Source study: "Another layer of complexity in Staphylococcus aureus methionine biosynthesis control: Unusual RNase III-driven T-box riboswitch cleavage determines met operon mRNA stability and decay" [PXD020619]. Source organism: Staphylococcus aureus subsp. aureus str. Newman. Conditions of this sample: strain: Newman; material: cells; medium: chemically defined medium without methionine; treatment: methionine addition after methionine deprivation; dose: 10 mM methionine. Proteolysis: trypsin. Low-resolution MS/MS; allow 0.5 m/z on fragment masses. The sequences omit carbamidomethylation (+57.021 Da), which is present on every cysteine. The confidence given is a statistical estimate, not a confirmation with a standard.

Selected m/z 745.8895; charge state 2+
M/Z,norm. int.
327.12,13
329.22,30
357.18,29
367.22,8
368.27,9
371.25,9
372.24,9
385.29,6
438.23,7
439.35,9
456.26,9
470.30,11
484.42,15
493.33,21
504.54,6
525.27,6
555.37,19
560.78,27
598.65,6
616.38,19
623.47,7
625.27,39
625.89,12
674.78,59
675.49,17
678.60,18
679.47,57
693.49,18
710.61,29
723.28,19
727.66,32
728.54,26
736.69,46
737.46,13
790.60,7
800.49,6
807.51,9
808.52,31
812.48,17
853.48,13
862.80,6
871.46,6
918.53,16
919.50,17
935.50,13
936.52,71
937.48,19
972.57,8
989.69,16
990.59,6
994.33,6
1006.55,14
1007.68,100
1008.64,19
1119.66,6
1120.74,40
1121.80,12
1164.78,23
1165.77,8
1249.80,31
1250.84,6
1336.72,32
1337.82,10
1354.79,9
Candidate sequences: {"AAVELAQEWR[Label:13C(6)15N(4)]GDK[Label:13C(6)15N(2)]": "firm, 99%"}
Modified residues: a heavy SILAC label on R10 and a heavy SILAC label on K13
Chemical formula: C52[13C]12H101N13[15N]6O21
Monoisotopic mass: 1489.7644 Da
Error: +0.0 ppm
Intensity explained: 61%
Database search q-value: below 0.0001
Organism: Staphylococcus aureus
Assignments: 371.25 = b4+, 484.42 = b5+, 493.33 = y4+, 504.54 = y8++, 555.37 = b6+, 625.27 = y10++, 674.78 = y11++, 679.47 = y5+, 710.61 = y12++, 736.69 = p-H2O++, 790.60 = y6-H2O+, 808.52 = y6+, 812.48 = b8+, 918.53 = y7-H2O+, 919.50 = y7-NH3+, 936.52 = y7+, 937.48 = y7+ M+1, 1007.68 = y8+, 1008.64 = y8+ M+1, 1120.74 = y9+, 1121.80 = y9+ M+1, 1164.78 = b10+, 1165.77 = b10+ M+1, 1249.80 = y10+, 1250.84 = y10+ M+1, 1336.72 = b12+, 1337.82 = b12+ M+1